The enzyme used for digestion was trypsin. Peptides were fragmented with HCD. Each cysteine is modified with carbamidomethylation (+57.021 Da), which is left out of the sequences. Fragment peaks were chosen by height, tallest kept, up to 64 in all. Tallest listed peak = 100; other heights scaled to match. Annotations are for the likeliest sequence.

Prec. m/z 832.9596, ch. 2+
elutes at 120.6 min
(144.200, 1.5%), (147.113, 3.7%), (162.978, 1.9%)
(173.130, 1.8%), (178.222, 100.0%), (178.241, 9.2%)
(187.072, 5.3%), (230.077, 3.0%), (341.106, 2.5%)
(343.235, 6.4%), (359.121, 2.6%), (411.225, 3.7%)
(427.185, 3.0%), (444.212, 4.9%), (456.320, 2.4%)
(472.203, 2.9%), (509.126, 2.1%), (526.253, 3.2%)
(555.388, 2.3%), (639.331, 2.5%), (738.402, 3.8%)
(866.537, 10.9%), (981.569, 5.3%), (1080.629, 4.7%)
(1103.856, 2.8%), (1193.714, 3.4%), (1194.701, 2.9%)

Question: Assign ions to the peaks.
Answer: 147.113 -> y1; 343.235 -> y3; 456.320 -> y4; 555.388 -> y5; 866.537 -> y8; 981.569 -> y9; 1080.629 -> y10; 1193.714 -> y11; 230.077 -> b3; 359.121 -> b4; 472.203 -> b5; 341.106 -> b4-H2O; 444.212 -> a5; 411.225 -> VDPV internal; 427.185 -> DPVD internal

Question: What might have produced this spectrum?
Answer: GN[+0.9840]GEILVDPVDVLPVK (probable, 95%)

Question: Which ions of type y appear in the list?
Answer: y1, y3, y4, y5, y8, y9, y10 and y11.

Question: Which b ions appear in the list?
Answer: b3, b4 and b5.

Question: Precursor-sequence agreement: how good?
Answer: Since the calculated m/z is 832.9589, the error works out to +0.8 ppm.

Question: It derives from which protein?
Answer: Nucleolar complex-associated protein 3 (NOC3, F4IDJ0), residues 83 to 98; number of other genes with the same peptide: 3.